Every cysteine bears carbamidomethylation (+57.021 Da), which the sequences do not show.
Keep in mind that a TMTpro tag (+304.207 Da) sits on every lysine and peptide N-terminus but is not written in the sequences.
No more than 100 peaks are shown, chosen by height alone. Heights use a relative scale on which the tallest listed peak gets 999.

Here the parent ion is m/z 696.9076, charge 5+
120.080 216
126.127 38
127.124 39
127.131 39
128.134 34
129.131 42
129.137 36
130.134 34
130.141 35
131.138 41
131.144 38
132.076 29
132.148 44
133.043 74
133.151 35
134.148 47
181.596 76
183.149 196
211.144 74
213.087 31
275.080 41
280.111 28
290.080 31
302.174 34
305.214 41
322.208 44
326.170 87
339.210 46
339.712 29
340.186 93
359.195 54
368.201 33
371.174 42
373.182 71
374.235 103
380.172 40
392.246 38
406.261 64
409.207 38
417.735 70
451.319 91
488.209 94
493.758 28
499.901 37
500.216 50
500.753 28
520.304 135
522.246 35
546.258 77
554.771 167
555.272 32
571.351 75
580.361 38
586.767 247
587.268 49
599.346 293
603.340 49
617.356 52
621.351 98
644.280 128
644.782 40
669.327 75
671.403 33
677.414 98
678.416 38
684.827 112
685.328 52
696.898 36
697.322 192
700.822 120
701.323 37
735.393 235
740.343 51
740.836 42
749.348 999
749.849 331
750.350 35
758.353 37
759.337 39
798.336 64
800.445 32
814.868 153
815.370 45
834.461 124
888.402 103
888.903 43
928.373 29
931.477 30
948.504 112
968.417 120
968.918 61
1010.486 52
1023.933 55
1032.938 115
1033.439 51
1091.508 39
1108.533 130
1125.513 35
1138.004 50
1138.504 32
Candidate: TNTNVNCPIECFMPLDVQADRDDS(+79.97)RE 99%
Chemical formula: C133[13C]7H224N39[15N]2O54PS3; Mass error: -2.9 ppm; Matched intensity: 68%; Cleavages seen: 8 of 25; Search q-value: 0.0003; Source protein: Fibronectin (Fn1, P11276); Organism: Mus musculus; Residues whose order the peaks leave open: P8-M13, P14-E26
Matched peaks: 120.080 immonium F, 126.127 reporter ion, 127.124 reporter ion, 127.131 reporter ion, 128.134 reporter ion, 129.131 reporter ion, 129.137 reporter ion, 130.134 reporter ion, 130.141 reporter ion, 131.138 reporter ion, 131.144 reporter ion, 132.148 reporter ion, 133.043 immonium C(cam), 133.151 reporter ion, 134.148 reporter ion, 183.149 internal-PI-CO, 211.144 internal-PI, 275.080 internal-NC, 290.080 internal-EC, 305.214 whole tag, 326.170 internal-PLD, 340.186 internal-PIE, 371.174 internal-CPI, 373.182 y3-H3PO4, 380.172 y6-H3PO4²⁺, 406.261 b1, 488.209 y4-H3PO4, 500.216 internal-CPIE, 520.304 b2, 586.767 y10-H3PO4²⁺, 587.268 y10-H3PO4²⁺ 13C, 603.340 b3-H2O, 621.351 b3, 644.280 y11-H3PO4²⁺, 644.782 y11-H3PO4²⁺ 13C, 700.822 y12-H3PO4²⁺, 701.323 y12-H3PO4²⁺ 13C, 735.393 b4, 749.348 y13-H3PO4²⁺, 749.849 y13-H3PO4²⁺ 13C, 750.350 y13-H3PO4²⁺ 13C2, 759.337 y6-H3PO4, 798.336 y13²⁺, 814.868 y14-H3PO4²⁺, 815.370 y14-H3PO4²⁺ 13C, 834.461 b5, 888.402 y15-H3PO4²⁺, 888.903 y15-H3PO4²⁺ 13C, 931.477 b6-NH3, 948.504 b6, 968.417 y16-H3PO4²⁺, 968.918 y16-H3PO4²⁺ 13C, 1032.938 y17-H3PO4²⁺, 1033.439 y17-H3PO4²⁺ 13C, 1091.508 b7-NH3, 1108.533 b7, 1138.004 y19-H3PO4²⁺, 1138.504 y19-H3PO4²⁺ 13C

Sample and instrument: The sample is from Mus musculus. The sample: strain: Collaborative Cross strains (mixed in multiplex); material: heart; treatment: fasted 6 hours; extract: Fe-NTA phosphopeptide enrichment; multiplexed samples: male and female mice of 58 Collaborative Cross strains plus pooled reference. Cleavage enzyme: trypsin. Frag. method: HCD.